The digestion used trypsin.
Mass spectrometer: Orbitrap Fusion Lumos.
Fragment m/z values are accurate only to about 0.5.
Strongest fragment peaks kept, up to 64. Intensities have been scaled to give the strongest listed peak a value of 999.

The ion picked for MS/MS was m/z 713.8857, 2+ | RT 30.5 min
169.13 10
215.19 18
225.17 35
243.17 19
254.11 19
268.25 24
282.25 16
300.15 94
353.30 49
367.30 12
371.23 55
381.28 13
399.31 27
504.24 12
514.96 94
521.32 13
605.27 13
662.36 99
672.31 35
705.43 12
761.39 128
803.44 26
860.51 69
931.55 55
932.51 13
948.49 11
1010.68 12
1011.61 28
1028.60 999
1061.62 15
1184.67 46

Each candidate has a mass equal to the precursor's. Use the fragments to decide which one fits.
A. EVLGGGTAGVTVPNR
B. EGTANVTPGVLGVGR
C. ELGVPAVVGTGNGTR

Answer: C, ELGVPAVVGTGNGTR. Matched ions (b and y): 4 for A, 0 for B and 13 for C.

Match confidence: secure
What each peak is:
mz,ion
504.24,y5+
662.36,y7+
761.39,y8+
860.51,y9+
931.55,y10+
1028.60,y11+
514.96,y11++
1184.67,y13+
243.17,b2+
300.15,b3+
399.31,b4+
1011.61,y11-NH3+
225.17,b2-H2O+
381.28,b4-H2O+
215.19,a2+
371.23,a4+
932.51,y10+ iso1